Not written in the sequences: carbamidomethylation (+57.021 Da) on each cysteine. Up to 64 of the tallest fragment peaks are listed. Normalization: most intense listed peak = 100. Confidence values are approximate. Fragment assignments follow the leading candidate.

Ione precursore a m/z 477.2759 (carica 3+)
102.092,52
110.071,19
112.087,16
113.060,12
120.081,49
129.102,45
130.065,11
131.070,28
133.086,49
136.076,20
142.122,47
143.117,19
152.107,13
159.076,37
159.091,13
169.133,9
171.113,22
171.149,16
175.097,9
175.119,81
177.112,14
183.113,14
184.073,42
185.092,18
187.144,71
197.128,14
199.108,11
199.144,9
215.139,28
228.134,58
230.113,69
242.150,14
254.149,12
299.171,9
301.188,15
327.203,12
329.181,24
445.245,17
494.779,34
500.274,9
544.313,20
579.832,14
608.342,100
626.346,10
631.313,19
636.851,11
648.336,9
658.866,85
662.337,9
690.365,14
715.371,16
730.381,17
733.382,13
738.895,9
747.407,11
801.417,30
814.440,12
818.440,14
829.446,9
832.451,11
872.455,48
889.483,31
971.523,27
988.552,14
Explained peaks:
ion	m/z
y1	175.119
y4	648.336
y5	747.407
y6	818.440
y7	889.483
y7^2+	445.245
y8	988.552
y8^2+	494.779
y9^2+	544.313
y10^2+	579.832
y11^2+	608.342
y12^2+	658.866
b2	215.139
y3-NH3	500.274
y4-NH3	631.313
y5-NH3	730.381
y6-NH3	801.417
y7-NH3	872.455
y8-NH3	971.523
b2-H2O	197.128
b3-H2O	254.149
a2	187.144
int AV-CO	143.117
int TG	159.076
int AV	171.113
int VV-CO	171.149
int VV	199.144
int GAV	228.134
int TGA	230.113
int VAA	242.150
int GAVV	327.203
int TGAV	329.181
imm R-NH3	112.087
imm W	159.091
Best hit: ITGAVVAAVMWRR
Certainty: 99%
Elemental formula: C64H108N20O15S
Error: +2.4 ppm
Bond coverage: 10 of 12
Organism: Homo sapiens
Observed mass: 1428.806 Da

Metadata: Taxon: Homo sapiens. The study asks why the celiac disease associated HLA-DQ variants DQ2.5, DQ2.2 and DQ7.5 carry different disease risks by comparing the self-peptides they present. HLA-DQ molecules were affinity purified from nine EBV-transformed B-lymphoblastoid cell lines, three per DQ type, and the bound peptides were eluted. Each cell line had two biological experiments, each run in triplicate by LC-MS/MS, for label-free relative quantification and binding motif analysis. Recorded for this sample: strain: EBV-transformed B-lymphoblastoid cell line; material: cells; medium: RPMI with 10% fetal calf serum; extract: HLA-DQ bound peptides, anti-DQ affinity purification and acid elution; method: nano-LC C18, Q Exactive data-dependent acquisition, positive mode. Fragmentation used: HCD.